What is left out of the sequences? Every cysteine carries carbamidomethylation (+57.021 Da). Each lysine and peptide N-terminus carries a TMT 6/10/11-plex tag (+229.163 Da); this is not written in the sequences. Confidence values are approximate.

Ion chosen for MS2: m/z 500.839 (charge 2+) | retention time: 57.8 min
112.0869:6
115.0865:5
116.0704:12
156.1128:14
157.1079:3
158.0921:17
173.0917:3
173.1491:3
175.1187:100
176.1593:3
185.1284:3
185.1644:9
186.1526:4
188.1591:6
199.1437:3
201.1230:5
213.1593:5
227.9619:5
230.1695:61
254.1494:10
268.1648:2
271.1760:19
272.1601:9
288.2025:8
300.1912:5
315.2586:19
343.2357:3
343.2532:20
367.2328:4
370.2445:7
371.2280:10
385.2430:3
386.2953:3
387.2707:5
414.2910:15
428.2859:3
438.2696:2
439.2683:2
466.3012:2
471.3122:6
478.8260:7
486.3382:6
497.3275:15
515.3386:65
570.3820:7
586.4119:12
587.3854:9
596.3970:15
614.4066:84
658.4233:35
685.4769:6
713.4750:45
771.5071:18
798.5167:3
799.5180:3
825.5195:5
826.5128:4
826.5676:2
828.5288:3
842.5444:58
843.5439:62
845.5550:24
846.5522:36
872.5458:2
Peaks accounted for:
m/z 175.1187: y1
m/z 614.4066: b4
m/z 515.3386: b3
m/z 230.1695: intact tag
m/z 713.4750: b5
m/z 658.4233: y6
m/z 343.2532: b1
m/z 271.1760: y2-NH3
m/z 315.2586: a1
m/z 158.0921: y1-NH3
m/z 596.3970: b4-H2O
m/z 497.3275: b3-H2O
m/z 414.2910: b2
m/z 586.4119: a4
m/z 371.2280: ATVV internal
m/z 254.1494: ATV-H2O internal
m/z 587.3854: y5
m/z 185.1644: VI-CO internal
m/z 272.1601: ATV internal
m/z 288.2025: y2
m/z 370.2445: y3-NH3
m/z 112.0869: imm R-NH3
m/z 685.4769: a5
m/z 486.3382: y4
m/z 213.1593: VI internal
m/z 387.2707: y3
m/z 201.1230: TV internal
m/z 300.1912: TVV internal
m/z 199.1437: VV internal
m/z 386.2953: a2
m/z 173.0917: AT internal
m/z 157.1079: y1-H2O
Peptide call: IATVVIR
Est. probability: 99%
Not ruled out: none
Elemental formula: C43[13C]4H86N11[15N]O11; Matched intensity: 67%; Bonds covered: 6 of 6; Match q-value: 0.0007; Source protein: T-complex protein 1 subunit theta (CCT8, Q7K3J0); Taxon: Drosophila melanogaster; Neutral mass: 999.663 Da; Order not fixed by the main ion series: none

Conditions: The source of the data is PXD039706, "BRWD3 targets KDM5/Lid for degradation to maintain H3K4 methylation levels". The biological material was derived from Drosophila melanogaster. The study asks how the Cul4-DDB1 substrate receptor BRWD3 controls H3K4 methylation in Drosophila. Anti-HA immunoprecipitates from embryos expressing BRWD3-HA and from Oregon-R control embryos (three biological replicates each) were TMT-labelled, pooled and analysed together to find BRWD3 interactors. Sample details: material: embryos; time: 18-24 h after egg laying; extract: anti-HA immunoprecipitation; mixed conditions: BRWD3-HA IP and Oregon-R control IP, 3 replicates each. Enzyme: trypsin. Acquisition: HCD on Orbitrap Fusion.